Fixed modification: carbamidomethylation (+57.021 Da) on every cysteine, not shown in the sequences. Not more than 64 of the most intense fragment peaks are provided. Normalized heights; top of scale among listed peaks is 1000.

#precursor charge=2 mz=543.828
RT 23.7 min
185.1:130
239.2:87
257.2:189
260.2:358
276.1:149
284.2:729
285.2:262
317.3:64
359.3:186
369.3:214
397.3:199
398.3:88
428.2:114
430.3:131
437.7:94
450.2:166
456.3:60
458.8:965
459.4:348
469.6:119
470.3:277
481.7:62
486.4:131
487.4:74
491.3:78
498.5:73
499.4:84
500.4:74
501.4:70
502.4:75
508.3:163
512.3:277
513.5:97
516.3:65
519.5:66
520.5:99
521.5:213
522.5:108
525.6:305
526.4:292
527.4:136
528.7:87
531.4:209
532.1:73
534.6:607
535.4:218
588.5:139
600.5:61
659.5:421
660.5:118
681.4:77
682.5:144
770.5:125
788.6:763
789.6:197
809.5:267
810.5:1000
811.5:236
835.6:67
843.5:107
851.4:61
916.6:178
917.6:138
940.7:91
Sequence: AVKEATGLGLK
Confidence in the match: very high, 99%
Alternatives: none close
Mods: none
Formula: C48H87N13O15
Calculated mass: 1085.6445 Da
Matched intensity: 49%
Bond coverage: 10 of 10
From protein: Large ribosomal subunit protein bL12 (rplL, A6QEJ2)
Taxon: Staphylococcus aureus
Precursor neutral mass: 1085.641 Da
Ions assigned:
m/z 260.2: y2
m/z 317.3: y3
m/z 430.3: y4
m/z 588.5: y6
m/z 659.5: y7
m/z 788.6: y8
m/z 916.6: y9
m/z 458.8: y9++
m/z 508.3: y10++
m/z 428.2: b4
m/z 499.4: b5
m/z 600.5: b6
m/z 770.5: b8
m/z 940.7: b10
m/z 470.3: y5-NH3
m/z 809.5: b9-H2O
m/z 810.5: b9-NH3
m/z 534.6: prec-H2O++
m/z 660.5: y7 M+1
m/z 789.6: y8 M+1
m/z 811.5: b9-NH3 M+1

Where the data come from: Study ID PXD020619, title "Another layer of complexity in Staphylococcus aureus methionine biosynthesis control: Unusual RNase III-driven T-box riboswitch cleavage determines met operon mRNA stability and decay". Sample source (organism): Staphylococcus aureus subsp. aureus str. Newman. Sample conditions: strain: Newman; material: cells; medium: chemically defined medium without methionine; treatment: methionine addition after methionine deprivation; dose: 10 mM methionine; time: 60 min after methionine addition; method: Orbitrap Elite, label-free. Proteins were digested with trypsin. Precursors were fragmented using CID. Fragments were measured at unit resolution, so match them within 0.5 m/z.